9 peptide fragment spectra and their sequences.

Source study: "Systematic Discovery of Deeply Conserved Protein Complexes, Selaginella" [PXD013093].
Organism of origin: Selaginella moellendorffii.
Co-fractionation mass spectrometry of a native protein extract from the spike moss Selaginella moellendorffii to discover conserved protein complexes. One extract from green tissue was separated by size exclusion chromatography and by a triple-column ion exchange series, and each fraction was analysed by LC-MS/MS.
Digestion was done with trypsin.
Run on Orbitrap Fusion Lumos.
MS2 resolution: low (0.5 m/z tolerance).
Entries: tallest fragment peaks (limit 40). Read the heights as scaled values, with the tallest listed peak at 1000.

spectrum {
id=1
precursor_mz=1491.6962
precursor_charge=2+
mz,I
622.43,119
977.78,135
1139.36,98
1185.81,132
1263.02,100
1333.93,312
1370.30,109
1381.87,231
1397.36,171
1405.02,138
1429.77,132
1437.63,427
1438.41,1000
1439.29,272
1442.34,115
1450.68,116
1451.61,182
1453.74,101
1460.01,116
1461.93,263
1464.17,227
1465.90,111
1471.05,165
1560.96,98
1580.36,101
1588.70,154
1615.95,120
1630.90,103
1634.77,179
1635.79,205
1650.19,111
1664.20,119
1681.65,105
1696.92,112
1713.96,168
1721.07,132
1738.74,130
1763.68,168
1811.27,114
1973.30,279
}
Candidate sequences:
1. AAEEVIFGEPEM(+15.99)TTGAAGDLQQVTQM(+15.99)AR	90%
Theoretical neutral mass: 2981.3747 Da
Precursor error: +1.1 ppm
Intensity explained: 23%
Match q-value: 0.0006
Fragment matches: 622.43: y5; 977.78: y8; 1185.81: y22++; 1263.02: y11; 1333.93: y12; 1405.02: y13; 1461.93: y14; 1560.96: b15-H2O; 1664.20: y16; 1721.07: b17; 1811.27: y17

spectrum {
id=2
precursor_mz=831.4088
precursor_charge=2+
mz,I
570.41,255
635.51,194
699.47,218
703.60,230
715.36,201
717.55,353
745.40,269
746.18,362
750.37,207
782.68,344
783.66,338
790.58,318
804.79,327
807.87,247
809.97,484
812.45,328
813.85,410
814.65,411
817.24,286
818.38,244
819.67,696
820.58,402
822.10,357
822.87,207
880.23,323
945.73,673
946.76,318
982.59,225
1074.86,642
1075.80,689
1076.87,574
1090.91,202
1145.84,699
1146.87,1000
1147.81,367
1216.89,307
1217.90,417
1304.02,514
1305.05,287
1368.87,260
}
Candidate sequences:
1. TAGESAAEYFDLLFK	99%
Theoretical neutral mass: 1660.7985 Da
Precursor error: +2.8 ppm
Intensity explained: 33%
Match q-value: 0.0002
Fragment matches: 570.41: b7-H2O; 635.51: y5; 699.47: b8-H2O; 717.55: b8; 782.68: y6; 945.73: y7; 946.76: y7 isotope; 1074.86: y8; 1145.84: y9; 1216.89: y10; 1304.02: y11; 1305.05: y11 isotope; 1368.87: b13

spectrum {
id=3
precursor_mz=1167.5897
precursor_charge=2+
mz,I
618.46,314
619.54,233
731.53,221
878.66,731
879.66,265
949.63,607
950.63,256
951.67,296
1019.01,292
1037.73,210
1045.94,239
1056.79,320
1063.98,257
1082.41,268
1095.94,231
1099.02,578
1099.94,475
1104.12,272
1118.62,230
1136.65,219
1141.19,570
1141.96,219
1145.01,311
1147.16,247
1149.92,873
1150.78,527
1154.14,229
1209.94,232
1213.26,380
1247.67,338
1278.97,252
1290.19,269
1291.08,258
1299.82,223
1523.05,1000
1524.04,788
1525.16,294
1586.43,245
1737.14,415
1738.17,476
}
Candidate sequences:
1. AQVEGLTIDEESLAFLGEVGEK	90%
Theoretical neutral mass: 2333.1638 Da
Precursor error: +0.4 ppm
Intensity explained: 48%
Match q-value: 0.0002
Protein: RuvB-like helicase (SELMODRAFT_231785, D8R4G5)
Fragment matches: 618.46: y6; 731.53: y7; 878.66: y8; 879.66: y8 isotope; 949.63: y9; 950.63: y9 isotope; 1056.79: b10; 1149.92: y11; 1150.78: y11 isotope; 1278.97: y12; 1523.05: y14; 1524.04: y14 isotope; 1737.14: y16; 1738.17: y16 isotope

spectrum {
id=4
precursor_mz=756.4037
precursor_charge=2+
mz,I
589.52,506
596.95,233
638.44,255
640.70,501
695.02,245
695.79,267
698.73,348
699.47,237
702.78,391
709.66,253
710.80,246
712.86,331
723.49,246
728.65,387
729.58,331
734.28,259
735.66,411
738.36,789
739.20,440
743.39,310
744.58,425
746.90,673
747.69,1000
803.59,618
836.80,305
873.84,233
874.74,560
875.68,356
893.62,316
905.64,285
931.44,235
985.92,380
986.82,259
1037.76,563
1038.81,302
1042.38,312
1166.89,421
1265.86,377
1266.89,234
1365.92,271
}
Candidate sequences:
1. VFVEYATIEEAIK	99%
Theoretical neutral mass: 1510.7919 Da
Precursor error: +0.6 ppm
Intensity explained: 42%
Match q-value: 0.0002
Fragment matches: 589.52: y5; 638.44: b5; 702.78: y6; 709.66: b6; 747.69: prec-H2O++; 803.59: y7; 874.74: y8; 875.68: y8 isotope; 905.64: b8-H2O; 1037.76: y9; 1038.81: y9 isotope; 1166.89: y10; 1265.86: y11; 1266.89: y11 isotope; 1365.92: b12

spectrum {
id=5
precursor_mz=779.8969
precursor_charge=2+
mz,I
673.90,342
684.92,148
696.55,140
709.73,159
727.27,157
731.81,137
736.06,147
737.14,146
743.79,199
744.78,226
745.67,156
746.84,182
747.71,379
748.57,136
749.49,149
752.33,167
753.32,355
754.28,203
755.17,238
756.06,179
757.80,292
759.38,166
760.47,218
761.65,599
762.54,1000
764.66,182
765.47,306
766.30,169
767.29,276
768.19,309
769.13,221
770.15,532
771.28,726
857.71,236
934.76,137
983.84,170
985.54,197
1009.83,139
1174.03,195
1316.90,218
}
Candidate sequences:
1. GGLSSTAQSAAELNPR	90%
Theoretical neutral mass: 1557.7747 Da
Precursor error: +2.9 ppm
Intensity explained: 11%
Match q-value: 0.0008
Fragment matches: 771.28: prec-H2O++; 857.71: y8; 985.54: y9

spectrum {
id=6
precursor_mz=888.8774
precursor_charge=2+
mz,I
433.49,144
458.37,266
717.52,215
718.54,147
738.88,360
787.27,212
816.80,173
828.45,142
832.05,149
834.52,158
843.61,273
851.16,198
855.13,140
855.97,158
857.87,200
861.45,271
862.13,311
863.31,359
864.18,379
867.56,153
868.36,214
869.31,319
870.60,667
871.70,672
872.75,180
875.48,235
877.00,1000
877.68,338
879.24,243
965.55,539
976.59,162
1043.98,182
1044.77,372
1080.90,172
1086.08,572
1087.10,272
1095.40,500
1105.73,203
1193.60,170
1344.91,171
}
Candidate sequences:
1. DAGAEEVEDEEAVEER	90%
Theoretical neutral mass: 1775.7333 Da
Precursor error: +3.9 ppm
Intensity explained: 4%
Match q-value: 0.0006
Fragment matches: 861.45: y7; 976.59: y8

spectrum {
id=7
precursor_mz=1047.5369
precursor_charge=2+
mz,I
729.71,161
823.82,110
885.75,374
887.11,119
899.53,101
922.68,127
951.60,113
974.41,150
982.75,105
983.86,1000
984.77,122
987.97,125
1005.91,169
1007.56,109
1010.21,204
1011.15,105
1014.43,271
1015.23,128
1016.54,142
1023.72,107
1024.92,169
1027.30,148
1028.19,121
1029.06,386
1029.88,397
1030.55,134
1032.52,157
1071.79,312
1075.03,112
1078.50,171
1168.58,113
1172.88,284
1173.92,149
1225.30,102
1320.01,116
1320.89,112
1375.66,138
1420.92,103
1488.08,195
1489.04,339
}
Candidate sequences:
1. AGPVGPQPAFTPSGTPESGIAR	90%
Theoretical neutral mass: 2093.0542 Da
Precursor error: +2.4 ppm
Intensity explained: 39%
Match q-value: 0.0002
Protein: RZ-type domain-containing protein (SELMODRAFT_408653, D8R9I2)
Fragment matches: 729.71: y7; 885.75: y18++; 922.68: b10; 983.86: y20++; 1023.72: b11; 1071.79: y11; 1172.88: y12; 1173.92: y12 isotope; 1320.01: y13; 1320.89: y13 isotope; 1488.08: y15

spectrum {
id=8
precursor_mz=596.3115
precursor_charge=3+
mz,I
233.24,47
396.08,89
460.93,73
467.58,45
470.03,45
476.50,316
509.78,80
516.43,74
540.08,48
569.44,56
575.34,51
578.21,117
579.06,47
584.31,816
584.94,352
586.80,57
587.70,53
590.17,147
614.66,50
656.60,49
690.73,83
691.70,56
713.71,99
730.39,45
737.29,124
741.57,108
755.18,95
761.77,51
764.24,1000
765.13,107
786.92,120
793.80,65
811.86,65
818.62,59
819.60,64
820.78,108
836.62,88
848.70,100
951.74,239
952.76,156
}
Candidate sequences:
1. FLTNM(+15.99)NVPINELHTK	99%
Theoretical neutral mass: 1785.9084 Da
Precursor error: +2.4 ppm
Intensity explained: 46%
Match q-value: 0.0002
Fragment matches: 233.24: a2; 476.50: y8++ or b4; 509.78: y13+++; 656.60: y11++; 713.71: y12++; 741.57: y6; 755.18: y13-H2O++; 764.24: y13++; 818.62: b7-H2O; 819.60: b7-NH3; 820.78: y14++; 836.62: b7; 951.74: y8; 952.76: y8 isotope

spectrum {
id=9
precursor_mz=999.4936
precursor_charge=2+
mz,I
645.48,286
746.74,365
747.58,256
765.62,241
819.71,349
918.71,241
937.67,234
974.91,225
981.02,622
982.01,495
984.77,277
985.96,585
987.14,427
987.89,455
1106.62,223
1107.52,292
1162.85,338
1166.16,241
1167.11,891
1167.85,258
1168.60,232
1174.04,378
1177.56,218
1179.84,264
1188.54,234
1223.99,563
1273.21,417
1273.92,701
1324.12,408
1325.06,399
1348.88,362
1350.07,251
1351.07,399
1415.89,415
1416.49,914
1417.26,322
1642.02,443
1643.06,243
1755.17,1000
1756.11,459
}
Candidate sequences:
1. FLYLLDADEVDM(+15.99)AEIPK	90%
Theoretical neutral mass: 1996.9703 Da
Precursor error: +1.2 ppm
Intensity explained: 26%
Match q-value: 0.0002
Fragment matches: 765.62: b6; 819.71: y7; 918.71: y8; 1162.85: y10; 1179.84: b10; 1348.88: y12; 1350.07: y12 isotope; 1642.02: b14; 1643.06: b14 isotope; 1755.17: b15; 1756.11: b15 isotope